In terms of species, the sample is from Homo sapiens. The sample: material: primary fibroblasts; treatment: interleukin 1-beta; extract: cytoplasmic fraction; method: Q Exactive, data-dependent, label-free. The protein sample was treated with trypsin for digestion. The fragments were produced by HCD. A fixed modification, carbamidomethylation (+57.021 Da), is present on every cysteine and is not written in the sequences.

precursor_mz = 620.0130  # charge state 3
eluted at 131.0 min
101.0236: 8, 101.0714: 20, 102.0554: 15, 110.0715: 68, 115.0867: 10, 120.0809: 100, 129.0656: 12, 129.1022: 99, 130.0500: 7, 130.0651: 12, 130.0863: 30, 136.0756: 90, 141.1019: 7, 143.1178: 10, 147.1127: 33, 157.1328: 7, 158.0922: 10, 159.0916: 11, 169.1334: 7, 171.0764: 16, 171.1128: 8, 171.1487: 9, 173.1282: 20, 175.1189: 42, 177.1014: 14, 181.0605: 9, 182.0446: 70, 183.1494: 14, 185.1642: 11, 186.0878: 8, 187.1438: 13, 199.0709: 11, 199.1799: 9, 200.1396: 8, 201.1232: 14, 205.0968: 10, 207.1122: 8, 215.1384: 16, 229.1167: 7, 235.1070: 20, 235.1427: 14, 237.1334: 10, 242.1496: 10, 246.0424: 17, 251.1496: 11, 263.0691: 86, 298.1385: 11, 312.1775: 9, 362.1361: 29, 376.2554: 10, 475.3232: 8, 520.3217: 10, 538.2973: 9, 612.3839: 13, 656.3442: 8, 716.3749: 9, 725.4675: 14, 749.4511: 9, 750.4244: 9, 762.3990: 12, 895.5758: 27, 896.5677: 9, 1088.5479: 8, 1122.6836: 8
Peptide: DM[Oxidation]VVGFANLGILHVTKK (confidence 99%)
PTMs: oxidation on M2
Molecular formula: C84H140N22O23S
Calculated monoisotopic mass: 1857.0182 Da
Precursor error: -0.6 ppm
Protein match: Nuclear factor NF-kappa-B p105 subunit (NFKB1, P19838)
Location: 131-147
Neutral mass: 1857.017 Da
Residues whose order the peaks leave open: D1-M2, V4-L9, G10-I11, T15-K16
What each peak is: 110.0715 imm. H | 120.0809 imm. F | 129.1022 y1-18 | 130.0863 y1-17 | 147.1127 y1 | 199.0709 b2-64 | 263.0691 b2 | 298.1385 b3-64 | 362.1361 b3 | 376.2554 y3 | 475.3232 y4 | 612.3839 y5 | 725.4675 y6 | 895.5758 y8